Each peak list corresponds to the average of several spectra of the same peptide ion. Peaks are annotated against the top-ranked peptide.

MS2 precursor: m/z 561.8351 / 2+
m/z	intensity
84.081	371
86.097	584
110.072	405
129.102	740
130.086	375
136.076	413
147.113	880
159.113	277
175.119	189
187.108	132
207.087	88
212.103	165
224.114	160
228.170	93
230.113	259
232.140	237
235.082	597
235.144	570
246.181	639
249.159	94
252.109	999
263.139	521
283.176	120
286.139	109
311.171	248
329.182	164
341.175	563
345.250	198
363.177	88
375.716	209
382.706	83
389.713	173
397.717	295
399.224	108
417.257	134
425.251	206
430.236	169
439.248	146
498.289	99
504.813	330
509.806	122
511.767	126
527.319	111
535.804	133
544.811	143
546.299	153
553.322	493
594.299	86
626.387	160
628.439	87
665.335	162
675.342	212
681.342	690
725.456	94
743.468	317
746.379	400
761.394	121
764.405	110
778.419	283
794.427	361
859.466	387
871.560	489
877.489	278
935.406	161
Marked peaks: 147.11 [y1 +K], 246.18 [y2 +V], 345.25 [y3 +V], 628.44 [y6 +VAI], 743.47 [y7 +D], 871.56 [y8 +K], 504.81 [y9++ +H], 252.11 [b2 +NH], 594.30 [b5 +KDV], 665.34 [b6 +A], 778.42 [b7 +I], 389.71 [b7++], 877.49 [b8 +V], 439.25 [b8++], 129.10 [y1-H2O], 130.09 [y1-NH3], 228.17 [y2-H2O], 725.46 [y7-H2O], 235.08 [b2-NH3], 363.18 [b3-NH3], 761.39 [b7-NH3], 224.11 [a2], 553.32 [precursor-NH3++], 286.14 [int. DVA], 399.22 [int. DVAI], 84.08 [imm K-NH3], 86.10 [imm L/I], 110.07 [imm H]
Likeliest peptide: NHKDVAIVVK (0.99)
Elemental formula: C50H87N15O14
Monoisotopic mass: 1121.6557 Da
Explained intensity: 53%
Species: Escherichia coli

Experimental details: Species sampled: Escherichia coli. Peptides were fragmented with HCD.